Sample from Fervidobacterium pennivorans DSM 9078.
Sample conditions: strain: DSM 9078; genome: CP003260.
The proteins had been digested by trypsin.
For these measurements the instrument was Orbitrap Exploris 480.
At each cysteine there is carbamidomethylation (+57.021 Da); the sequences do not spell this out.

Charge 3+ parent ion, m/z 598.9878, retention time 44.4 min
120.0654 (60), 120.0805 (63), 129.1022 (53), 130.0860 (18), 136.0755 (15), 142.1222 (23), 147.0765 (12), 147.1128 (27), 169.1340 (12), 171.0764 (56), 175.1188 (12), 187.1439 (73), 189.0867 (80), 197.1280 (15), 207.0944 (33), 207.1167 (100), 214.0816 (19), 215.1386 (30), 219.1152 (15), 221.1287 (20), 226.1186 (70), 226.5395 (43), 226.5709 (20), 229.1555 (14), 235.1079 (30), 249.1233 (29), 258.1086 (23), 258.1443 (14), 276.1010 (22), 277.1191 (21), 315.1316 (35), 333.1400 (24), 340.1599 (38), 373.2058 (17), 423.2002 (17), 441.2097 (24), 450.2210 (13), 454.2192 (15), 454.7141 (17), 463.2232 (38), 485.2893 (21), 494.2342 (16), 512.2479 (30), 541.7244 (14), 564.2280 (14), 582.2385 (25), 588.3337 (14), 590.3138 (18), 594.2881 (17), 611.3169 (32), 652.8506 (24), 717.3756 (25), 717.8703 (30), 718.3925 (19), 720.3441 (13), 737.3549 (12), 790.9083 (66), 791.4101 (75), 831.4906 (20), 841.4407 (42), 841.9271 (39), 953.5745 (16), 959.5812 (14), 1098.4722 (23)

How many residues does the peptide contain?
Number of residues: 15.

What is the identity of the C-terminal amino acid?
That is lysine (K).

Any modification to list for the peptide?
No, none.

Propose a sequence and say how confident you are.
- LTFEESEKLKSDLQK: 0.99

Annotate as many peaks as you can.
120.0805  immonium F
129.1022  y(1)-H2O
130.0860  y(1)-NH3
147.1128  y(1)
187.1439  a(2)
197.1280  b(2)-H2O
215.1386  b(2)
258.1443  y(2)-NH3
588.3337  y(10)^2
590.3138  y(5)
652.8506  y(11)^2
717.3756  y(12)^2
790.9083  y(13)^2
791.4101  y(13)^2+i
831.4906  y(7)
841.4407  y(14)^2
959.5812  y(8)

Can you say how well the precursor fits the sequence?
The error is +0.3 ppm relative to the theoretical m/z of 598.9876.